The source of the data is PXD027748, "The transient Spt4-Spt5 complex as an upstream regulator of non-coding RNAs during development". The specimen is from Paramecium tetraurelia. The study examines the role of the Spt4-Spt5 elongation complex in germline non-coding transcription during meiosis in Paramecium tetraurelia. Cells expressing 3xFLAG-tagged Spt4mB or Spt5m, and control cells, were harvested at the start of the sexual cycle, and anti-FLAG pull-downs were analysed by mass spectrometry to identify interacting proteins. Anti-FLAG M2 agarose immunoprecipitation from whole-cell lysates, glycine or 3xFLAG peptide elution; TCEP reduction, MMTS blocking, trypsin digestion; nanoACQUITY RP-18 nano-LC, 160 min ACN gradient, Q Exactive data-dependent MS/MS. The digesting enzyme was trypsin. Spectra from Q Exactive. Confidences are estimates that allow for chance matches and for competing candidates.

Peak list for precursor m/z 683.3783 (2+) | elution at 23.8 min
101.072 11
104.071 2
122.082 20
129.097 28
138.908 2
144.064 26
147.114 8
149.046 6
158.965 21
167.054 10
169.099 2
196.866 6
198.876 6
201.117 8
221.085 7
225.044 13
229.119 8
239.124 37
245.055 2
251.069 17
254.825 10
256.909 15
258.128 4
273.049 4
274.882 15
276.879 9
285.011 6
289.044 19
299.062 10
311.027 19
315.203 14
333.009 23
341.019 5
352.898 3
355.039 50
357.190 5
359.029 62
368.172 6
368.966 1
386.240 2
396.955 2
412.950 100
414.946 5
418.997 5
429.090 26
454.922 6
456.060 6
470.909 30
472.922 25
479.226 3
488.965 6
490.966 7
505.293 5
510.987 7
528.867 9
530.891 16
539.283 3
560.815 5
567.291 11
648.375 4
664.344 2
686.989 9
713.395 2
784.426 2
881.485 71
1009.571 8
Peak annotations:
101.072	immonium Q
147.114	y1
229.119	b2
315.203	y3
386.240	y4
505.293	y10^2
560.815	y11-NH3^2
713.395	y7
784.426	y8
881.485	y9
1009.571	y10
Best match: VEQKPAAQQAPAK (confidence 0.90)
Modifications: none; Elemental formula: C59H100N18O19; Matched intensity: 15%; Neutral mass: 1364.742 Da; Order not fixed by the main ion series: V1-E2, A7-Q9, P11-A12